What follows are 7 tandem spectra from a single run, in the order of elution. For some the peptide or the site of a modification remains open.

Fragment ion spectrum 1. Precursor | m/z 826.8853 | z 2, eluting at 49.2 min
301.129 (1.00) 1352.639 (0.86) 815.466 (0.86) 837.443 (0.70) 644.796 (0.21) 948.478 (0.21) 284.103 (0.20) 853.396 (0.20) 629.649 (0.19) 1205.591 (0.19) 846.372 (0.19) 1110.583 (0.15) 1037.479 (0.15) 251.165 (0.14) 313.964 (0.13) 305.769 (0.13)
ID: YHFEQSSTTTQPAR
Confidence in the match: tentative, 60%
Lower-ranked matches: other [tentative, 40%]
Matched peaks:
ion	m/z
b2	301.129
y9	948.478
y11	1205.591
y12	1352.639

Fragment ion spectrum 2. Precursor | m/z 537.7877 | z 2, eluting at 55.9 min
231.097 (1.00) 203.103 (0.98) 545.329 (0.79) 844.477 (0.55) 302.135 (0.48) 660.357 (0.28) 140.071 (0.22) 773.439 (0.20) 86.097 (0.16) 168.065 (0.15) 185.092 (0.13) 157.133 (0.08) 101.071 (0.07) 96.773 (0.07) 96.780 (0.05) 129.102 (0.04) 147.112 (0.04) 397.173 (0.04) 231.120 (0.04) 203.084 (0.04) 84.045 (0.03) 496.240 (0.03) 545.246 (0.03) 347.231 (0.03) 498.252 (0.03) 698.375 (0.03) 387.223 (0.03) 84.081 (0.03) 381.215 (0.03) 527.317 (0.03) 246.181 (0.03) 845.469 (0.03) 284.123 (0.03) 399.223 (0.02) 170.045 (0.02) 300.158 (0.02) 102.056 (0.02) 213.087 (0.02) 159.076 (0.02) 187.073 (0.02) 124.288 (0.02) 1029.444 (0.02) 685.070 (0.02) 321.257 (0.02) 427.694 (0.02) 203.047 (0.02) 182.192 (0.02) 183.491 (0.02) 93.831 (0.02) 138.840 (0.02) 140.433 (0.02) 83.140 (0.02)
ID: TEAIDPTTVK
Confidence in the match: firm, 99%
Matched peaks:
ion	m/z
imm. E-18	84.045
imm. K-17	84.081
imm. L/I	86.097
imm. E	102.056
y1-18	129.102
y1	147.112
a2	203.103
b2-18	213.087
b2	231.097
y2	246.181
b3-18	284.123
int. AID	300.158
b3	302.135
y3	347.231
y7^2	387.223
int. PTTV	399.223
y5-18	527.317
y5	545.329
y6	660.357
y7	773.439
y8	844.477

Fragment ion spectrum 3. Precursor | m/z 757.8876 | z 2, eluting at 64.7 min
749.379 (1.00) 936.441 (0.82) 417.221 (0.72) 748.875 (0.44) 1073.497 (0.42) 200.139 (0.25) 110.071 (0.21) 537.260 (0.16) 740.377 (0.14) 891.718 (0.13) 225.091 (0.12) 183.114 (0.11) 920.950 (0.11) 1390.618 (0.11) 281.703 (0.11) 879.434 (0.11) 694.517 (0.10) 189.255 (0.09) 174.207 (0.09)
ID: QVLTHGFTVDGQGR
Confidence in the match: good, 90%
Matched peaks:
ion	m/z
imm. H	110.071
a2	200.139
y4	417.221
y10^2	537.260
precursor-18^2	748.875
precursor-17^2	749.379
y8	879.434
y9	936.441
y10	1073.497

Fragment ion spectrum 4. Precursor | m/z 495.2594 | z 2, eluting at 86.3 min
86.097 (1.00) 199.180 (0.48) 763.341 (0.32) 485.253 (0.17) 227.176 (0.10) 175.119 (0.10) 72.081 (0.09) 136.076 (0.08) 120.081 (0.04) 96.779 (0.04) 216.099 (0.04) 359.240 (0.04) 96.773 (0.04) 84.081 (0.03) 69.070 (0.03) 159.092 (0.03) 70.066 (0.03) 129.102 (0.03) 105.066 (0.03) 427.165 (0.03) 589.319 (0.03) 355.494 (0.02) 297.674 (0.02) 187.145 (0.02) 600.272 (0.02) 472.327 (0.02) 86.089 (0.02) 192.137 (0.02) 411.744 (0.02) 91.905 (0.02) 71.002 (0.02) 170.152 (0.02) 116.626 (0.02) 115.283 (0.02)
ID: IIYDYFR
Confidence in the match: good, 90%
Matched peaks:
ion	m/z
imm. L/I	86.097
imm. F	120.081
imm. Y	136.076
y1	175.119
a2	199.180
b2	227.176
y3	485.253
y4	600.272
y5	763.341

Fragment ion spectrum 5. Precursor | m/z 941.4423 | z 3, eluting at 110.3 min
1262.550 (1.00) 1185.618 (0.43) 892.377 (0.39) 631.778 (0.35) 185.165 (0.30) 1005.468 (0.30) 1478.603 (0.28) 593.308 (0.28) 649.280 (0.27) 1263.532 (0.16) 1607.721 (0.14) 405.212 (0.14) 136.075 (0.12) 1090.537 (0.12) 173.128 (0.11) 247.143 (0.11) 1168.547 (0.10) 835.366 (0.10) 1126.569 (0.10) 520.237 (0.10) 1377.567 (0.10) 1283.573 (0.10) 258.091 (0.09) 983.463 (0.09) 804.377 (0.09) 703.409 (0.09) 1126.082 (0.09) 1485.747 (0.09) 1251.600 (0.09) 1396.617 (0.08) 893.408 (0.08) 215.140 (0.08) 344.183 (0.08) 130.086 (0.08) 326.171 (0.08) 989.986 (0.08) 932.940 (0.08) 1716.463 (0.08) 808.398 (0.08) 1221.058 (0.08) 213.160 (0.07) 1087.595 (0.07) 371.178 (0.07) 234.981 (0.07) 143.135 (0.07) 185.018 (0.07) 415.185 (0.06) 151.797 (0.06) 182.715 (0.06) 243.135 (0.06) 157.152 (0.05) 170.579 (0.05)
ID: IVGSQPLTYGQSITDPC[+57.0215]LGWEDTER
Confidence in the match: good, 90%
Matched peaks:
ion	m/z
imm. Y	136.075
a2	185.165
b2	213.160
int. LT	215.140
int. PC[+57.0215]	258.091
int. PC[+57.0215]L	371.178
y3	405.212
y4	520.237
y10^2	631.778
y5	649.280
y6	835.366
y7	892.377
y8	1005.468
y10	1262.550
y11	1377.567
y12	1478.603

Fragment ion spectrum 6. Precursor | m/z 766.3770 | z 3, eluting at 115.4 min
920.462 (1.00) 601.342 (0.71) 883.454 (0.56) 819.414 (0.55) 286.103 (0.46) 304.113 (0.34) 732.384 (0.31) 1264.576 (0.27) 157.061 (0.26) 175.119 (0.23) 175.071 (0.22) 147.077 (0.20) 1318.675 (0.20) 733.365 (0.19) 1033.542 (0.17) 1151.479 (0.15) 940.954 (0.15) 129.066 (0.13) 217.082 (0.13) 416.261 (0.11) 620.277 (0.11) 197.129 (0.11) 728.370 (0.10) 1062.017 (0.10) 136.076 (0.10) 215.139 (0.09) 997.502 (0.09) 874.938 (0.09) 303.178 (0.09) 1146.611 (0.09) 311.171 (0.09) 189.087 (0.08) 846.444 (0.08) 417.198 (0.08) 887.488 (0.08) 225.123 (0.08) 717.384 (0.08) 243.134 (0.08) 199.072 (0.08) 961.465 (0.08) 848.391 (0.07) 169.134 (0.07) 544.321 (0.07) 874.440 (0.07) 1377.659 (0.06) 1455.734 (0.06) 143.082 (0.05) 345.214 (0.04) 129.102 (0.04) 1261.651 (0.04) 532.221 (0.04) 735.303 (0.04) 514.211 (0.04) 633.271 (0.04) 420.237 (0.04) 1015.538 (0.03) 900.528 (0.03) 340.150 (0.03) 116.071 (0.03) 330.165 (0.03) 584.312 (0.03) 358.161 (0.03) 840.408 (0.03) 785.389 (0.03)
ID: SSELDPVNHGDLITSMGQLQR
Confidence in the match: firm, 99%
Matched peaks:
ion	m/z
a2	147.077
b2-18	157.061
int. PV-28	169.134
b2	175.071
y1	175.119
int. TS	189.087
int. PV	197.129
int. SE-18	199.072
int. IT	215.139
int. SE	217.082
int. EL-18	225.123
int. EL	243.134
b3-18	286.103
y2	303.178
b3	304.113
int. PVN	311.171
int. SEL	330.165
int. ELD-18	340.150
int. ELD	358.161
y3	416.261
b4	417.198
b5-18	514.211
b5	532.221
y4	544.321
y5-17	584.312
y5	601.342
int. PVNHGD	620.277
y13^2	728.370
y6	732.384
y14^2	785.389
y7	819.414
y16-18^2	874.440
y16-17^2	874.938
y16^2	883.454
y8	920.462
y17^2	940.954
y18^2	997.502
y9-18	1015.538
y9	1033.542
b20^2	1062.017
y10	1146.611
b11	1151.479
y11	1261.651
b12	1264.576
y12	1318.675
b13	1377.659
y13	1455.734

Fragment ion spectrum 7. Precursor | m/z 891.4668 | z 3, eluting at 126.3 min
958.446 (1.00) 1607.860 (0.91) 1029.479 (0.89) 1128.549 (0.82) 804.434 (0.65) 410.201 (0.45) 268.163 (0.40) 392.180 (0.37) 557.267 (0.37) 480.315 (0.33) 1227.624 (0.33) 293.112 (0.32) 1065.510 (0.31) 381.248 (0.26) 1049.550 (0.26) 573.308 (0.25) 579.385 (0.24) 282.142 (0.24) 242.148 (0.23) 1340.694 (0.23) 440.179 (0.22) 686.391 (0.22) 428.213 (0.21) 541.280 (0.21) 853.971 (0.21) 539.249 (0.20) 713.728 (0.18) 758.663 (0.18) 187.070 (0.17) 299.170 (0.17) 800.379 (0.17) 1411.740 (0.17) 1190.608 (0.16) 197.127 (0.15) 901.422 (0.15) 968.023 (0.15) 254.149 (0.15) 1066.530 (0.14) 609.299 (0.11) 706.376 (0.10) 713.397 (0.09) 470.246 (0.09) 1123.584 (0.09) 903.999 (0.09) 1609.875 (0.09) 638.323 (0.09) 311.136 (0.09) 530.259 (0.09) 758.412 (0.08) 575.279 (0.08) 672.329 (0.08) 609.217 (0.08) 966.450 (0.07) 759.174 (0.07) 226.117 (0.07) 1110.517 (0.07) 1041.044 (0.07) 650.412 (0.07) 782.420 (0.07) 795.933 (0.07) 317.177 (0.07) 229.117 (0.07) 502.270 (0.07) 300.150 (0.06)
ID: EGLQFYEVVPVALVVAGTQMATGHR
Confidence in the match: firm, 99%
Matched peaks:
ion	m/z
b2	187.070
int. VP	197.127
int. EV	229.117
int. LQ	242.148
int. PVA	268.163
b3-18	282.142
int. YE	293.112
int. GLQ	299.170
b3	300.150
int. FY	311.136
int. PVAL	381.248
y7-17^2	392.180
b4-18	410.201
b4	428.213
int. FYE	440.179
y4	470.246
int. PVALV	480.315
int. FYEV	539.249
y5	541.280
b5-18	557.267
b5	575.279
int. PVALVV	579.385
y6	672.329
y14^2	706.376
y16-17^2	795.933
y7	800.379
y16^2	804.434
y17^2	853.971
y8	901.422
y9	958.446
b8	966.450
y19^2	968.023
y10	1029.479
y20-17^2	1041.044
y20^2	1049.550
b9	1065.510
y11	1128.549
y12	1227.624
y13	1340.694
y14	1411.740
y16	1607.860

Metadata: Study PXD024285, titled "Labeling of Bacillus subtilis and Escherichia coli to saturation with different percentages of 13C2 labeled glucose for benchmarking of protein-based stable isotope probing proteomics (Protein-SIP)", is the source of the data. Species in the dataset: Escherichia coli and Bacillus subtilis subsp. subtilis 6051-HGW. Sample conditions: strain: K12; material: cells; medium: M9 minimal medium with glucose; treatment: glucose-2-13C labeling; dose: 0% 13C2 glucose (natural abundance). Peptides were produced with trypsin as the protease. Fragmentation was carried out by HCD, with Q Exactive Plus as the instrument.